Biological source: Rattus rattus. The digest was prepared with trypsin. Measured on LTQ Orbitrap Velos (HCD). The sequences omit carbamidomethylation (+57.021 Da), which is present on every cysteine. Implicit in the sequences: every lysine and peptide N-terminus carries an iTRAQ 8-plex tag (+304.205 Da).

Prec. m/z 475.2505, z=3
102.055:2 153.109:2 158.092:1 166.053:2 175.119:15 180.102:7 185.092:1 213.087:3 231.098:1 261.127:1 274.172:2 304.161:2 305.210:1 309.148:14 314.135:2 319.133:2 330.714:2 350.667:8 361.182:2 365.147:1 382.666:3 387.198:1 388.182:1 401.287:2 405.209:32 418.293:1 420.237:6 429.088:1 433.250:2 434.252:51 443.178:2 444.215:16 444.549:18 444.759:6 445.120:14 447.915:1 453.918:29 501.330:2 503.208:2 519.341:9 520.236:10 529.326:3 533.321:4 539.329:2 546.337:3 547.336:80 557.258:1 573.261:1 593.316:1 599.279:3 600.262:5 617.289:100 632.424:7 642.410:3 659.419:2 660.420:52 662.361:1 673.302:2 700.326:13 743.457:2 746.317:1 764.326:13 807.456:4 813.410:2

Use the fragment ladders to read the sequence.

The precursor's neutral mass is 1422.730 Da, given m/z 475.2505 and charge 3+.

y ions read from the C-terminal end; the starting point is water plus a proton (19.018):
y1 175.119: +156.101 = R
y2 304.161: +129.042 = E
y3 405.209: +101.048 = T
y4 520.236: +115.027 = D
y5 617.289: +97.053 = P
y6 764.326: +147.037 = M(+15.99)
From: last y ion; to: whole peptide (MH+); difference: 659.41 = a stretch of undetermined residues

b series, read from the N-terminus, beginning at a proton (1.007):
b1 434.252: +433.245 = E with the terminal +304.21
b2 547.336: +113.084 = L/I
b3 660.420: +113.084 = L/I
b4 807.456: +147.036 = M(+15.99)

The peptide that matches is ELLM[+15.9949]PDTER, with a calculated mass of 1422.733 Da. Telling L from I takes more than these masses.

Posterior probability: 99%
Matched peaks:
mz,ion
102.055,imm(E)
158.092,y1-NH3
175.119,y1
185.092,internal PD-CO
213.087,internal PD
231.098,internal TE
261.127,internal LM[+15.9949]
304.161,y2
305.210,tag ion
309.148,y5(2+)
314.135,internal PDT
350.667,y6-CH4SO(2+)
382.666,y6(2+)
387.198,y3-H2O
388.182,y3-NH3
405.209,y3
434.252,b1
443.178,internal PDTE
453.918,precursor-CH4SO(3+)
503.208,y4-NH3
519.341,a2
520.236,y4
529.326,b2-H2O
547.336,b2
599.279,y5-H2O
600.262,y5-NH3
617.289,y5
632.424,a3
642.410,b3-H2O
660.420,b3
700.326,y6-CH4SO
743.457,b4-CH4SO
746.317,y6-H2O
764.326,y6
807.456,b4
813.410,y7-CH4SO